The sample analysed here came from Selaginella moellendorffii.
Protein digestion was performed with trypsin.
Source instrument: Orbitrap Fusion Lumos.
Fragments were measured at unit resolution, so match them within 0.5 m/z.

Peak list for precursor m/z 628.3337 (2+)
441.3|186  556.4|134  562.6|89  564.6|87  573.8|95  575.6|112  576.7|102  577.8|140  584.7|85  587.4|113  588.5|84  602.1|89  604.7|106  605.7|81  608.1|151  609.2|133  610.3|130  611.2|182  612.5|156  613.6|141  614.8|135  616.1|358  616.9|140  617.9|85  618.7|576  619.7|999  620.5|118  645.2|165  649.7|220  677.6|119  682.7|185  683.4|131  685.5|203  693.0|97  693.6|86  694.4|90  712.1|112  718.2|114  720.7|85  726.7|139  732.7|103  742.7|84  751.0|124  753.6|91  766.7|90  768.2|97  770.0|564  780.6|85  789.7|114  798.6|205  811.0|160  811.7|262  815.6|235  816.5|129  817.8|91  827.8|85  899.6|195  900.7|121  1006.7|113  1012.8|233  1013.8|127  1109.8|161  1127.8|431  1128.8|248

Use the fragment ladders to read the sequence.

In neutral form, the 2+ precursor at m/z 628.3337 has a mass of 1254.653 Da.

With water plus a proton (19.018) as the starting point, the y ladder from the C-terminus reads:
y ion 685.5: +666.5 = a gap, left open
y ion 798.6: +113.1 = L/I
y ion 899.6: +101.0 = T
y ion 1012.8: +113.2 = L/I
y ion 1127.8: +115.0 = D
Difference between MH+ and the last y ion: 127.9 = K/Q

Stepping through the b ions from the N-terminus, beginning from a proton (1.007):
b ion 815.6: +814.6 = a gap, left open
b ion 1109.8: +294.2 = a mass that would fit F + F, or F + M(+15.99), or M + Y, or M(+15.99) + M(+15.99)
What is left from the last b ion to MH+ less water: 127.8 = K/Q

From b 815.6, y 685.5 and the neutral mass: 244.4 = a mass that would fit D + E, or F + P, or L/I + M, or M(+15.99) + P

The steps fix (K/Q)DLTL[gap 244.4][gap 294.2](K/Q), where a mass stands for residues that they leave open. Each L may be isoleucine.

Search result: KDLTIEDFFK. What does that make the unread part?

ED weighs 244.070, for the gap of 244.4.
FF weighs 294.137, for the gap of 294.2.
Whole peptide: calculated 1254.650 Da, measured 1254.653.

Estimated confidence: confident, 99%
Labelled peaks: 685.5: y5+, 798.6: y6+, 899.6: y7+, 1012.8: y8+, 1127.8: y9+, 564.6: y9++, 815.6: b7+, 1109.8: b9+, 780.6: y6-H2O+, 441.3: b4-NH3+ or y3+, 619.7: parent-H2O++, 816.5: b7+ isotope, 900.7: y7+ isotope, 1013.8: y8+ isotope, 1128.8: y9+ isotope